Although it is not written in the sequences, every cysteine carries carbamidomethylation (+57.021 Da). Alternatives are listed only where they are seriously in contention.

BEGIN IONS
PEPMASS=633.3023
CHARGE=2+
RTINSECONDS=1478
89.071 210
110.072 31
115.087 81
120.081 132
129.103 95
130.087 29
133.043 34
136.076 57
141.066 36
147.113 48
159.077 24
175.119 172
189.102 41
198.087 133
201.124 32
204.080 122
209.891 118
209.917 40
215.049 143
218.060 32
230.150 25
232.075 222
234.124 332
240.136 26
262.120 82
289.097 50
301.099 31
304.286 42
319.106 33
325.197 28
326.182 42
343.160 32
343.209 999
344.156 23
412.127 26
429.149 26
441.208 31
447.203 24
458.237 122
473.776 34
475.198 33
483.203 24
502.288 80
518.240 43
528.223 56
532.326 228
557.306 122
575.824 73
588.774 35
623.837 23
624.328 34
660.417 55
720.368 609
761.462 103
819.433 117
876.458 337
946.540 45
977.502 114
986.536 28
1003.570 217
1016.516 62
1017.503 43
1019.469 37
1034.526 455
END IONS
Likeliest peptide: ACGTGVYVDPAR
Confidence: 99%
Also possible: n/a
Backbone bonds with an ion: 9 of 11; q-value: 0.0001; Source protein: holo-[acyl-carrier-protein] synthase (TGGT1_214440, A0A125YH67); Residues: 230-241; Organism: Toxoplasma gondii; Precursor neutral mass: 1264.590 Da; Order not fixed by the main ion series: A1-C2, P10-A11
Annotated peaks: 175.12 y1 | 343.21 y3 | 458.24 y4 | 557.31 y5 | 720.37 y6 | 819.43 y7 | 876.46 y8 | 977.50 y9 | 1034.53 y10 | 232.08 b2 | 289.10 b3 | 325.20 y3-H2O | 326.18 y3-NH3 | 441.21 y4-NH3 | 1016.52 y10-H2O | 1017.50 y10-NH3 | 588.77 y11-H2O^2 | 528.22 b6-H2O | 204.08 a2 | 141.07 int GT-H2O | 159.08 int GT | 218.06 int CG | 301.10 int CGT-H2O | 319.11 int CGT | 133.04 imm C(cam) | 136.08 imm Y

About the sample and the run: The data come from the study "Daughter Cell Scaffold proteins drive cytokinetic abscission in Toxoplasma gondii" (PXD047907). The specimen is from Toxoplasma gondii GT1. The sample: material: tachyzoites. The proteins underwent trypsin digestion. The instrument was Q Exactive.